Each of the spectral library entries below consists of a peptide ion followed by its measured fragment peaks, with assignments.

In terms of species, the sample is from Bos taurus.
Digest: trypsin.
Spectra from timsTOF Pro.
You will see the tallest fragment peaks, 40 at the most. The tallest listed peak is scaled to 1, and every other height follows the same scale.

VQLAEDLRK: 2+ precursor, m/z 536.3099
201.091 : 0.04; 228.136 : 0.04 <b2>; 279.788 : 0.02; 298.097 : 0.02; 315.175 : 0.02; 366.703 : 0.02;
373.218 : 0.02; 376.919 : 0.02; 384.787 : 0.05; 399.266 : 0.02 <y3-NH3>; 416.294 : 0.13 <y3>; 424.741 : 0.06;
425.792 : 0.03; 427.795 : 0.02; 436.724 : 0.02; 440.758 : 0.02; 442.751 : 0.10; 466.723 : 0.02;
467.153 : 0.02; 477.776 : 0.02 <y8-H2O(2+)>; 478.263 : 0.06 <y8-NH3(2+)>; 478.771 : 0.10; 481.802 : 0.03; 482.794 : 0.02;
505.782 : 0.05; 514.300 : 0.05 <y4-NH3>; 519.790 : 0.03; 531.315 : 0.05; 531.326 : 0.11 <y4>; 660.360 : 0.19 <y5>;
713.388 : 0.02 <y6-H2O>; 714.379 : 0.03 <y6-NH3>; 714.398 : 0.03; 731.399 : 0.86 <y6>; 826.473 : 0.06 <y7-H2O>; 844.485 : 1.00 <y7>;
955.517 : 0.08 <y8-NH3>; 972.536 : 0.05; 972.545 : 0.04 <y8>; 973.541 : 0.05
Confidence: 0.99